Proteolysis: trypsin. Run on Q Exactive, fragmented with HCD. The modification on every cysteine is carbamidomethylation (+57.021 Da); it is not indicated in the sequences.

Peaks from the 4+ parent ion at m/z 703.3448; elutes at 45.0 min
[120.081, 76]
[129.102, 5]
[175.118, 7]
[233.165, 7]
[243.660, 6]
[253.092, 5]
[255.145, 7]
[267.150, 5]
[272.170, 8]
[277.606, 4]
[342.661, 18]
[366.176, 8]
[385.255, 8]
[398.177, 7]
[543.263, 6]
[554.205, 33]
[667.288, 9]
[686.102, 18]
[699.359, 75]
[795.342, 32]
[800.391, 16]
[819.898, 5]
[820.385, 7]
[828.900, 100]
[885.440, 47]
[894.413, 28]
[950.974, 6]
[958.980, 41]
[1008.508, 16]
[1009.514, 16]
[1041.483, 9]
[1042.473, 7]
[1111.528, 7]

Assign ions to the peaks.
* 120.081 = immonium F
* 175.118 = y1
* 253.092 = b2
* 255.145 = y2-NH3
* 272.170 = y2
* 277.606 = b5²⁺
* 385.255 = y3
* 398.177 = b7²⁺
* 543.263 = y9²⁺
* 554.205 = b5
* 667.288 = b6
* 699.359 = y12²⁺
* 795.342 = b7
* 800.391 = y14²⁺
* 819.898 = y15-H2O²⁺
* 820.385 = y15-NH3²⁺
* 828.900 = y15²⁺
* 885.440 = y16²⁺
* 894.413 = b8
* 958.980 = y17²⁺
* 1008.508 = y18²⁺
* 1041.483 = b9

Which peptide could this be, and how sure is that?
DHPGM[Oxidation]IQVFLGSDGVRDVENNELPR 0.98

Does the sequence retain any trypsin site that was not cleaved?
Number missed: 1, directly after R16.

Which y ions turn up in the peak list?
y1, y2, y3, y9, y12, y14, y15, y16, y17 and y18.

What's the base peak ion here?
Identity of m/z 828.900: y15²⁺ - the last 15 residues (GSDGVRDVENNELPR), charge 2+.

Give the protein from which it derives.
Cellulose synthase A catalytic subunit 6 [UDP-forming] (CESA6, Q94JQ6), residues 497 to 521; number of other genes with the same peptide: 2.